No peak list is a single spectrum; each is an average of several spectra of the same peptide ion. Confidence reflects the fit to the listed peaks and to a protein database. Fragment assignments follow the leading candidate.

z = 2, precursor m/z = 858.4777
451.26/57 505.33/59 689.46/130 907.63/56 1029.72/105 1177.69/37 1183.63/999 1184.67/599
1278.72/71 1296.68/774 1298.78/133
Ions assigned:
1183.63: y11
1296.68: y12 +L
1278.72: y12-H2O
505.33: a2
1184.67: y11 isotope
Candidate sequences:
- [iTRAQ8plex]-DLPLVGEIPSSER, probability 0.60
- something else, probability 0.40

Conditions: The sample was obtained from Arabidopsis thaliana. Peptides were fragmented with CID. Low-resolution MS/MS; allow 0.5 m/z on fragment masses.